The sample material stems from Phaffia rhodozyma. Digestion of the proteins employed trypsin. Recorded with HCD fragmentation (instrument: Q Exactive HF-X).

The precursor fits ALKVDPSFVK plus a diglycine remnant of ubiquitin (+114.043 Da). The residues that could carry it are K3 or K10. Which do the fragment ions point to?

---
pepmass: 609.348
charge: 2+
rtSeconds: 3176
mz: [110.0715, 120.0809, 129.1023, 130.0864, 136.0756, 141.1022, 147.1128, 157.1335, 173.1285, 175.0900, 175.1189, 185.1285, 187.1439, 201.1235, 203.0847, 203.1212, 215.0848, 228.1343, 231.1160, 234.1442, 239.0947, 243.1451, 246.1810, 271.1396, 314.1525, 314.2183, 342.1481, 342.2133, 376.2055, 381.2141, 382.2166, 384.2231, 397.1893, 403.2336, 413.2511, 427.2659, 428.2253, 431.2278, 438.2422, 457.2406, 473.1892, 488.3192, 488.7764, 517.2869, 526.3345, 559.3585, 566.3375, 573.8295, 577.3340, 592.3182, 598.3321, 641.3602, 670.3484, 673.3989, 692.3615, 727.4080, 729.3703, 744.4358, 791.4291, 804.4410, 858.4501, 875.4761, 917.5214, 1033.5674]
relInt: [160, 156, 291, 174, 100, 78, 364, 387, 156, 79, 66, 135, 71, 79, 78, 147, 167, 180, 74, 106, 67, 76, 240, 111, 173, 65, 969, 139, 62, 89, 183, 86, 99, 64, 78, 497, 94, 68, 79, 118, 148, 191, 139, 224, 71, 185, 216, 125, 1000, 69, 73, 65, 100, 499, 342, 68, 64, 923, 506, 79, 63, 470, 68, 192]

Site = K3; peptide = ALK[GG]VDPSFVK. Localization to K3 is in line with b3 at 427.2659, y5 at 577.3340 and y7 at 791.4291; localization to K10 is not.

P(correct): 99%
Peaks accounted for:
147.1128 y1
246.1810 y2
577.3340 y5
692.3615 y6
791.4291 y7
1033.5674 y8
517.2869 y8^2+
573.8295 y9^2+
185.1285 b2
427.2659 b3
526.3345 b4
641.3602 b5
129.1023 y1-18
130.0864 y1-17
157.1335 a2
431.2278 int. PSFV
457.2406 int. K[GG]VD
120.0809 immonium F